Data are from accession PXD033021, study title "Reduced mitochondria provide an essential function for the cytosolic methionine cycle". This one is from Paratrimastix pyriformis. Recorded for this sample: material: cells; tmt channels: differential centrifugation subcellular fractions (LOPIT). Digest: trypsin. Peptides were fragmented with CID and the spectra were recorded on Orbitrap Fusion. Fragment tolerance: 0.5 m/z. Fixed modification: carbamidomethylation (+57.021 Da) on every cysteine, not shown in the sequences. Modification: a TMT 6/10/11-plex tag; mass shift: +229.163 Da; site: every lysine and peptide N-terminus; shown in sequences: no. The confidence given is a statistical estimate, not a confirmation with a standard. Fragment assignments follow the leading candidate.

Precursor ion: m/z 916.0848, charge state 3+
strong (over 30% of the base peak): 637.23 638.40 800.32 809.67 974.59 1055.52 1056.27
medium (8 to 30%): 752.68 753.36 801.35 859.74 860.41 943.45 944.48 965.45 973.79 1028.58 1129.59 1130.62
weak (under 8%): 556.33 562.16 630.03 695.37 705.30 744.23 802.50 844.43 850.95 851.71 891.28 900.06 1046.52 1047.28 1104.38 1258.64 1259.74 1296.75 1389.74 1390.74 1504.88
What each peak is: 637.23 is y(5) | 800.32 is y(6) | 1055.52 is b(16)++ | 638.40 is y(5) iso1 | 809.67 is y(13)++ or b(12)++ | 973.79 is b(15)++ | 801.35 is y(6) iso1 | 1129.59 is y(9) or b(8) | 859.74 is b(13)++ | 943.45 is b(6) | 752.68 is b(11)++ | 1028.58 is y(8) | 844.43 is b(5) | 850.95 is b(13)-H2O++ | 1389.74 is b(10) | 556.33 is b(2) | 1504.88 is b(11) | 1104.38 is b(17)++ | 1390.74 is b(10) iso1 | 1258.64 is b(9) | 1046.52 is b(16)-H2O++ | 695.37 is b(10)++
Candidates, best first:
#1 YYSSNVGEEMDLTDLYPYDSR	99%
Molecular formula: C118[13C]4H177N26[15N]O43S | Intensity explained: 62% | Backbone bonds with an ion: 10 of 20 | Precursor neutral mass: 2745.233 Da | Order not shown by the fragments: Y1-Y2, S3-N5, G7-E9, L12-T13, D14-L15, Y18-R21